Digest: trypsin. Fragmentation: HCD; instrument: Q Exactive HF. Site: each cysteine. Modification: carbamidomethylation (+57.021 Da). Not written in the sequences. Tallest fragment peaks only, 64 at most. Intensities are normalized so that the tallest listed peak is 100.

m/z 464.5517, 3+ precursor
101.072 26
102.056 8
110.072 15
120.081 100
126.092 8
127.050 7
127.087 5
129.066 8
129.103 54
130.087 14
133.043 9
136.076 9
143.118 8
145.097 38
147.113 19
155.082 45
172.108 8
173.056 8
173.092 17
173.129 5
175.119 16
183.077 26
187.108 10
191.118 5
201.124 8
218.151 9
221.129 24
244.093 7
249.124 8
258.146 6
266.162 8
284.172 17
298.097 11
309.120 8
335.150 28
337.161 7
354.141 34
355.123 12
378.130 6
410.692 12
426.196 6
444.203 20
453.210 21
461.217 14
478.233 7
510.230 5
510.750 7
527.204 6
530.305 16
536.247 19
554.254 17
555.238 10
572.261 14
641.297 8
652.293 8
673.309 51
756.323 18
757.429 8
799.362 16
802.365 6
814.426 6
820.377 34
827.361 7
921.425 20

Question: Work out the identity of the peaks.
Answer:
147.113: y1 +K
284.172: y2 +H
444.203: y3 +C
673.309: y5 +TQ
337.161: y5^2
410.692: y6^2 +F
921.425: y7 +T
461.217: y7^2
510.750: y8^2 +V
820.377: b8
129.103: y1-H2O
130.087: y1-NH3
266.162: y2-H2O
183.077: b2-NH3
354.141: b4-H2O
355.123: b4-NH3
453.210: b5-H2O
554.254: b6-H2O
555.238: b6-NH3
101.072: a1
172.108: a2
129.066: internal AG
173.056: internal GD
173.129: internal VT-CO
201.124: internal VT
221.129: internal TF-CO
244.093: internal AGD
249.124: internal TF
298.097: internal CH
478.233: internal TFTQ
527.204: internal TQCH
110.072: imm(H)
120.081: imm(F)
133.043: imm(C(cam))

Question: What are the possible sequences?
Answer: QAGDVTFTQCHK (99%)

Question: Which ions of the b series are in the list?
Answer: b8.

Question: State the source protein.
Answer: Serine-arginine protein 55-like (LOC116306158, A0A6P8IXE9, Actinia tenebrosa), residues 134 to 145.

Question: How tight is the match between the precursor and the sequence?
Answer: Using the theoretical m/z of 464.5506, one obtains an error of +2.4 ppm.

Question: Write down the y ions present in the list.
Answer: y1, y2, y3, y5, y6, y7 and y8.